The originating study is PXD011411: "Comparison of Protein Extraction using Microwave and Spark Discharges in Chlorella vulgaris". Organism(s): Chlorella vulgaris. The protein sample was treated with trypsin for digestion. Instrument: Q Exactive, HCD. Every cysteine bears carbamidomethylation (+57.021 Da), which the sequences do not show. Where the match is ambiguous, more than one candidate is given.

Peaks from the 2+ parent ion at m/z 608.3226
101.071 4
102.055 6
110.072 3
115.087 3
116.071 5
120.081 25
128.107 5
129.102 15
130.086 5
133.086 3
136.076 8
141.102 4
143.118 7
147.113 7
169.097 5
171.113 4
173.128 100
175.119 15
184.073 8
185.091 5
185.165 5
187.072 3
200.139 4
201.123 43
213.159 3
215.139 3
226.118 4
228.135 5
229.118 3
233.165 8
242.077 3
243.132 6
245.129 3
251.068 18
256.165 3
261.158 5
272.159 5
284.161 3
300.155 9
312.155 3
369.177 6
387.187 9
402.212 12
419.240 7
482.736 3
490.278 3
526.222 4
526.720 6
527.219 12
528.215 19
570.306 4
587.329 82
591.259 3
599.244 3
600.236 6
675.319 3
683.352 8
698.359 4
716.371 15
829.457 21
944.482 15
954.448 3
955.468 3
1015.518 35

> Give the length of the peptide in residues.
Its length is 11 residues.

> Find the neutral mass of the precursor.
Take the m/z, subtract 1.00728, multiply what remains by 2, and you get 1214.631 Da.

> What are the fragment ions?
m/z 102.055: immonium E
m/z 120.081: immonium F
m/z 141.102: PA-CO internal
m/z 169.097: PA internal
m/z 173.128: a2+
m/z 175.119: y1+
m/z 187.072: AD internal
m/z 201.123: b2+
m/z 215.139: LE-CO internal
m/z 229.118: DL internal
m/z 243.132: LE internal
m/z 245.129: PF internal
m/z 272.159: b3+
m/z 300.155: IAD internal
m/z 369.177: b4-H2O+
m/z 387.187: b4+
m/z 402.212: y3-NH3+
m/z 419.240: y3+
m/z 490.278: y4+
m/z 570.306: y5-NH3+
m/z 587.329: y5+
m/z 698.359: y6-H2O+
m/z 716.371: y6+
m/z 829.457: y7+
m/z 944.482: y8+
m/z 1015.518: y9+

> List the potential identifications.
SIADLEPAPFR (very high)